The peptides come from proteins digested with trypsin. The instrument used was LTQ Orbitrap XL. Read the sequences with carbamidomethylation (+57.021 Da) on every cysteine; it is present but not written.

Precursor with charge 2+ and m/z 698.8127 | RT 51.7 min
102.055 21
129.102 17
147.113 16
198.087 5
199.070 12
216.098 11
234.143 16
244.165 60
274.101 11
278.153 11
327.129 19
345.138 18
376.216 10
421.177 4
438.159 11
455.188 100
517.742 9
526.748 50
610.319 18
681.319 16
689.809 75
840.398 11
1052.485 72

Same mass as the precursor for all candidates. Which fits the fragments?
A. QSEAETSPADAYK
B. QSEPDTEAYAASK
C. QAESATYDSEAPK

B (QSEPDTEAYAASK). Matched fragment ions of the b and y series: 5 for A, 9 for B and 2 for C.

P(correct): 0.99
Peak labels:
689.809: precursor-H2O^2+
1052.485: y10
526.748: y10^2+
102.055: Imm-E
327.129: b3-H2O
345.138: b3
610.319: y6
129.102: y1-H2O
147.113: y1
234.143: y2
199.070: b2-NH3
216.098: b2
840.398: y8
376.216: y4
517.742: y10-H2O^2+
198.087: b2-H2O